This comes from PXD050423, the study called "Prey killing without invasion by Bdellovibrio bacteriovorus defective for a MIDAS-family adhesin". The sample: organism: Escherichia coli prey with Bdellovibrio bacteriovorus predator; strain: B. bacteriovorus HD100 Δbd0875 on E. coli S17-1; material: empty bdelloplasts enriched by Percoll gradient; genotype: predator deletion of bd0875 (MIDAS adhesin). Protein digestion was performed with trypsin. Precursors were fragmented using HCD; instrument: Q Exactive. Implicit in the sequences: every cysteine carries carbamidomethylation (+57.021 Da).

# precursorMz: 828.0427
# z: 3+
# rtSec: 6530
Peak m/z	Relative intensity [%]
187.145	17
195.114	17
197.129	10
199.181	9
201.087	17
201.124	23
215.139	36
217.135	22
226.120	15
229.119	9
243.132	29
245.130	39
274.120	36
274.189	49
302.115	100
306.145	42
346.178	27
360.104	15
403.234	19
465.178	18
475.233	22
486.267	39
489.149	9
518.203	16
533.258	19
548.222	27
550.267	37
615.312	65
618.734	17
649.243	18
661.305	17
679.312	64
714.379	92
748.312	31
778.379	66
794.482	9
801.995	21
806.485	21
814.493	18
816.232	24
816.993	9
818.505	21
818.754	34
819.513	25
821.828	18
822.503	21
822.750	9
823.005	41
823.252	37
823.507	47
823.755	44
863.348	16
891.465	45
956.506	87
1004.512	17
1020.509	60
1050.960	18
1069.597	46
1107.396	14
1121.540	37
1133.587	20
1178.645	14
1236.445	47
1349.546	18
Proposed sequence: NKCDMVDDEELLELVEM(ox)EVR - very strong
PTMs: oxidation on M17
Calculated monoisotopic mass: 2481.1073 Da
Explained intensity: 48%
Bond coverage: 14 of 19
Neutral mass: 2481.106 Da
Order not fixed by the main ion series: N1-D4, D8-E9, V19-R20
Annotated peaks: b2-NH3 (226.12); y2 (274.19); DDE internal (360.10); y3 (403.23); y4-CH4SO (486.27); DDEE internal (489.15); b4 (518.20); y4 (550.27); y5-CH4SO (615.31); b10++ (618.73); b5 (649.24); y5-H2O (661.31); y5 (679.31); y6-CH4SO (714.38); b6 (748.31); y6 (778.38); b7 (863.35); y7 (891.47); y8-CH4SO (956.51); y8 (1020.51); y9-CH4SO (1069.60); b9 (1107.40); y9 (1133.59); b10 (1236.45); b11 (1349.55)